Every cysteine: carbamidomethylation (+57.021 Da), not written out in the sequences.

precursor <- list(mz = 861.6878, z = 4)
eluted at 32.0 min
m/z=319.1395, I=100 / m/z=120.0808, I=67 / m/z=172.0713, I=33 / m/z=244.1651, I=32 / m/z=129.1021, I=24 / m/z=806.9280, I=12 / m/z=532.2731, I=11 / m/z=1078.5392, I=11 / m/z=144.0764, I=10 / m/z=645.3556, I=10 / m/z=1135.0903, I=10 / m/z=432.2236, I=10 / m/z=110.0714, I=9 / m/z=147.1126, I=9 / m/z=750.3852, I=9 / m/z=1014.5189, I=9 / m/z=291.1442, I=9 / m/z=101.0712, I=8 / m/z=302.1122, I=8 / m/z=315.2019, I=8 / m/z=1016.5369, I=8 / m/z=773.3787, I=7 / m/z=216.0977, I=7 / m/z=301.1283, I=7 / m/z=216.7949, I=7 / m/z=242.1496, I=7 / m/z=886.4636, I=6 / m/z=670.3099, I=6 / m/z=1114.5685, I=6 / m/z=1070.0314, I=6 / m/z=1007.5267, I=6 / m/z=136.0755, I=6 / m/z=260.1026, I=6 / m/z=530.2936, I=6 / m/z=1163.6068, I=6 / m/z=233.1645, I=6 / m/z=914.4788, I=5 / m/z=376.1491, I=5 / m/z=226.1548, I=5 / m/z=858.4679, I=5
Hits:
1. NGFIQSLKDDPSQSTNVLGEAKK(+100.02)LNESQAPK (80%)
2. NGFIQSLKDDPSQSTNVLGEAK(+100.02)KLNESQAPK (10%)
Species: Staphylococcus aureus
Fragment ions (top candidate):
  101.0712 Q immonium
  120.0808 F immonium
  129.1021 y1-H2O
  144.0764 a2
  147.1126 y1
  172.0713 b2
  216.0977 internal QS
  226.1548 y2-H2O
  242.1496 internal IQ
  244.1651 y2
  291.1442 a3
  301.1283 b3-H2O
  302.1122 b3-NH3
  315.2019 y3
  319.1395 b3
  432.2236 b4
  530.2936 y5
  750.3852 y13²⁺
  773.3787 y7
  806.9280 y14²⁺
  886.4636 y8
  1007.5267 y18²⁺
  1114.5685 y9
  1163.6068 y21²⁺

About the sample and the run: Source species: Mus musculus. The sample: strain: C57BL/6; material: brain tissue; treatment: sham (saline injection); time: 3 days after surgery; extract: succinyllysine-enriched peptides. Proteolysis was carried out with trypsin. These are HCD spectra acquired on Q Exactive HF.